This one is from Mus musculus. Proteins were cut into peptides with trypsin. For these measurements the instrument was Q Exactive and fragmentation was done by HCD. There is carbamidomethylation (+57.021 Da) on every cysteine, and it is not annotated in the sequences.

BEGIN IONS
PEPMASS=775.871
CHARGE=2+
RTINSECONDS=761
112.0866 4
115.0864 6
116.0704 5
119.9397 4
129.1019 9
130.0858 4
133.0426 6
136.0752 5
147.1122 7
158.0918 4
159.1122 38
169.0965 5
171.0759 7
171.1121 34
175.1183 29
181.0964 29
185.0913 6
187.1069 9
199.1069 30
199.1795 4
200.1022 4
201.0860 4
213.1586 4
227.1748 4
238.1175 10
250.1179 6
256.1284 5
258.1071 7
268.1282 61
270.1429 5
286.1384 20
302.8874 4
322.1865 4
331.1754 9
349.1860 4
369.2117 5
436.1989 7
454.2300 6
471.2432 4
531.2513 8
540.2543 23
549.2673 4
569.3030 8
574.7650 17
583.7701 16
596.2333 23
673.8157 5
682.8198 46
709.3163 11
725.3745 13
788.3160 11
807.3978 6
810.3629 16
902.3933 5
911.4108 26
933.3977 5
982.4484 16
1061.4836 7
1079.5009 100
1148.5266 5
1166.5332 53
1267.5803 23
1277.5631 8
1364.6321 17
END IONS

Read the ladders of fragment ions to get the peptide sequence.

The precursor has m/z 775.871 and charge 2+, which gives a neutral mass of 1549.727 Da.

y ladder (C-terminus first), start = water + proton (19.018):
y1 147.1122: +128.0944 = K
y(n) 436.1989: +289.0867 = tentatively C(+57.02) + E, order unknown
y(n) 596.2333: +160.0344 = C(+57.02)
y(n) 709.3163: +113.0830 = L/I
y(n) 810.3629: +101.0466 = T
y(n) 911.4108: +101.0479 = T
y(n) 982.4484: +71.0376 = A
y(n) 1079.5009: +97.0525 = P
y(n) 1166.5332: +87.0323 = S
y(n) 1267.5803: +101.0471 = T
y(n) 1364.6321: +97.0518 = P
End of the y ladder to MH+: 186.10 = tentatively S + V, order unknown

Partial sequence: (186.10 Da)PTSPATTLC(289.0867 Da)K. I and L are not distinguished.

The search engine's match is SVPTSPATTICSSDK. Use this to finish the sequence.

SV accounts for the 186.10 gap (calc. 186.100).
SSD accounts for the 289.0867 gap (calc. 289.091).
Its calculated mass is 1549.729 Da, and the precursor gives 1549.727.

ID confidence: 99%
Fragment assignments: 129.1019 is y1-18, 130.0858 is y1-17, 133.0426 is immonium C(cam), 147.1122 is y1, 159.1122 is a2, 169.0965 is b2-18, 171.1121 is PT-28 internal, 181.0964 is PT-18 internal, 185.0913 is SP internal, 187.1069 is b2, 199.1069 is PT internal, 238.1175 is SPA-18 internal, 256.1284 is SPA internal, 268.1282 is PTS-18 internal, 270.1429 is PAT internal, 286.1384 is PTS internal, 436.1989 is y4, 454.2300 is b5-18, 531.2513 is y10-18^2+, 540.2543 is y10^2+, 574.7650 is y11-18^2+, 583.7701 is y11^2+, 596.2333 is y5, 673.8157 is y13-18^2+, 682.8198 is y13^2+, 709.3163 is y6, 810.3629 is y7, 911.4108 is y8, 982.4484 is y9, 1061.4836 is y10-18, 1079.5009 is y10, 1148.5266 is y11-18, 1166.5332 is y11, 1267.5803 is y12, 1364.6321 is y13